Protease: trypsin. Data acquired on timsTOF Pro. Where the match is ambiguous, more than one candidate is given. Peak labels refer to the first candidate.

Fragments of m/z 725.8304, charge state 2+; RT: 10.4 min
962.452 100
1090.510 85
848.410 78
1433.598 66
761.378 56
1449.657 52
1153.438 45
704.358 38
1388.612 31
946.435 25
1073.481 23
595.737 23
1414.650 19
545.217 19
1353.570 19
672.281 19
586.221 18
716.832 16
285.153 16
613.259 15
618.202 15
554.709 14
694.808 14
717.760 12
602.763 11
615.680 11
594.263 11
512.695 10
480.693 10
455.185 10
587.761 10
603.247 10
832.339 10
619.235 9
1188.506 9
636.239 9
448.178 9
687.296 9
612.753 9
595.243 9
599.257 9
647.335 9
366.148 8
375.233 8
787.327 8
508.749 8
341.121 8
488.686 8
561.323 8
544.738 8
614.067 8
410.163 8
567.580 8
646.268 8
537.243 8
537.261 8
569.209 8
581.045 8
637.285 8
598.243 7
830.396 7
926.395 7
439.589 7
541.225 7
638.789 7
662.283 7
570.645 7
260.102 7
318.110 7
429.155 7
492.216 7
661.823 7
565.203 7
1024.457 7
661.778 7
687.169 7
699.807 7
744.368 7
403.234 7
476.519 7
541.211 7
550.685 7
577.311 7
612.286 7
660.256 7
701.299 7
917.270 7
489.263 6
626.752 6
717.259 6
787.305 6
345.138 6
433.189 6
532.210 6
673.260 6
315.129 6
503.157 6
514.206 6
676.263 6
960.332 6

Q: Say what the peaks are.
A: 489.263 = y4, 647.335 = y6 +SA, 704.358 = y7 +G, 761.378 = y8 +G, 848.410 = y9 +S, 962.452 = y10 +N, 1090.510 = y11 +Q, 830.396 = y9-H2O, 1073.481 = y11-NH3, 537.243 = y11-NH3 2+, 602.763 = y12-NH3 2+, 672.281 = b7-H2O, 673.260 = b7-NH3, 787.305 = b9-NH3, 716.832 = p-H2O 2+

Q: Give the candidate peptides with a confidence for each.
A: ASAMQNSGGSANLDK, confident

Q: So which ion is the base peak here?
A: The ion at m/z 962.452 is y10, corresponding to the last 10 residues (NSGGSANLDK), charge 1+.

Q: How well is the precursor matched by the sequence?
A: Theoretical m/z 725.8332; mass error -3.8 ppm.

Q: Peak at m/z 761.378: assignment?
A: m/z 761.378 = y8; the last 8 residues (GGSANLDK), charge 1+.

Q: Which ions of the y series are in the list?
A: y4, y6, y7, y8, y9, y10 and y11.